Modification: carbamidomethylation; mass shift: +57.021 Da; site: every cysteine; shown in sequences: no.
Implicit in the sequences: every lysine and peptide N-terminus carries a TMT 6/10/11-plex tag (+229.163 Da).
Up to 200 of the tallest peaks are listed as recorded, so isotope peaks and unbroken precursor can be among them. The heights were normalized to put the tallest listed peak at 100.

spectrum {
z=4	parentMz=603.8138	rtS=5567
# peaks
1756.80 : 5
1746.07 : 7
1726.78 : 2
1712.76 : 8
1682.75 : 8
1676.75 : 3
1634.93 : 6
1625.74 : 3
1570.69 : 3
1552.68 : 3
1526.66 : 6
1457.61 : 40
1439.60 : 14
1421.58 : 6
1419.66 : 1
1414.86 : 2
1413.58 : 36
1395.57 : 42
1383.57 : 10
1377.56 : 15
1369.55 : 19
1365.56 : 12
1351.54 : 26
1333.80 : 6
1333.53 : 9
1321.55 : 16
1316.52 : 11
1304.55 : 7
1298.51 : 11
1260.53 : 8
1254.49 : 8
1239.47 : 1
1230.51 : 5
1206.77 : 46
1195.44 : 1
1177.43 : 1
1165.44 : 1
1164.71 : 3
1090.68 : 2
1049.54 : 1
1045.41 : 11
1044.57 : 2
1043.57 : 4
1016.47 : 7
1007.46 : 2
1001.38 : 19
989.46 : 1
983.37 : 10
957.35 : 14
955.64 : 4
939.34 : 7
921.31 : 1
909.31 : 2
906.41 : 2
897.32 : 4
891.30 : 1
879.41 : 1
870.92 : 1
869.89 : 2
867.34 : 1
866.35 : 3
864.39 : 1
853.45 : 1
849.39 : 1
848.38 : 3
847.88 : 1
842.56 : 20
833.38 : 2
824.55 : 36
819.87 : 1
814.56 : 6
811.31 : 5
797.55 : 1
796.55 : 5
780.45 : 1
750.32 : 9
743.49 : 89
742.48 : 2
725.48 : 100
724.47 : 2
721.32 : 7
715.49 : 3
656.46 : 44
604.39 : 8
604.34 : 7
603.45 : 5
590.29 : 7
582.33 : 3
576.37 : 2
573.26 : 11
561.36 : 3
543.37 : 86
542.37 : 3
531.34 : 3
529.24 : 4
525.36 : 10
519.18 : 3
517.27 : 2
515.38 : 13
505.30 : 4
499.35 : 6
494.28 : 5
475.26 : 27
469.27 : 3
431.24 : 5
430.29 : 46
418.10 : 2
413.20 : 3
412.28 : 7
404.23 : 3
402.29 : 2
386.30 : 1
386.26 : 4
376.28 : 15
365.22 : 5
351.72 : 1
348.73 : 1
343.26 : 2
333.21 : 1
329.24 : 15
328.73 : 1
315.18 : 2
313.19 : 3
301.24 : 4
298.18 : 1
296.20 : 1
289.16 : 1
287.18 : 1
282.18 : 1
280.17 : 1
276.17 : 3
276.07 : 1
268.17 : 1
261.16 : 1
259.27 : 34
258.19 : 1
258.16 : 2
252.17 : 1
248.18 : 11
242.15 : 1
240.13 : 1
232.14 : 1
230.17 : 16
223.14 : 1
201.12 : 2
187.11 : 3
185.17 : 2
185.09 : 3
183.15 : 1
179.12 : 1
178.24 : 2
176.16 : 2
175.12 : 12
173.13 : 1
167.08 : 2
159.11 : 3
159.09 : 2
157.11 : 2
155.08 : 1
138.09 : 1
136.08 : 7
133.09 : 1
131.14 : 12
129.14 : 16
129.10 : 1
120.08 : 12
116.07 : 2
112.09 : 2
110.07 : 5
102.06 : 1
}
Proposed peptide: VTIISVIPSIDTGVCDAQTR, carrying a calcium ion in place of two protons (+37.947 Da) at an undetermined site
Match probability: 90%
Close rivals: none found
Source protein: Thiol peroxidase (tpx, P80864)
What each peak is:
112.09	imm(R-NH3)
129.14	tag reporter
131.14	tag reporter
157.11	y1-H2O
159.11	internal SV-CO
167.08	internal PS-H2O
173.13	internal IS-CO
175.12	y1
185.09	internal PS
187.11	internal SV
201.12	internal IS
230.17	tag ion
258.16	y2-H2O
276.07	internal CD
276.17	y2
280.17	internal IPS-H2O
298.18	internal IPS
301.24	a1
329.24	b1
402.29	a2
404.23	y3
412.28	b2-H2O
430.29	b2
475.26	y4
515.38	a3
525.36	b3-H2O
543.37	b3
573.26	y5-NH3
590.29	y5
656.46	b4
715.49	a5
725.48	b5-H2O
743.49	b5
750.32	y6
814.56	a6
824.55	b6-H2O
842.56	b6
869.89	y16-H2O^2
906.41	y8
955.64	b7
989.46	y9-H2O
1007.46	y9
1439.60	y13-H2O
1457.61	y13
1552.68	y14-H2O
1570.69	y14
1756.80	y16

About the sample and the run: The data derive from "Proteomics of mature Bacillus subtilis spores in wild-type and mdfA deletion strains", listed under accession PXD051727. The analysed material came from Bacillus subtilis PY79. Sample details: strain: PY79; material: mature spores; extract: high pH reversed-phase peptide fraction; fraction: 6. Protein digestion was performed with trypsin. The experiment used Orbitrap Fusion as its mass spectrometer.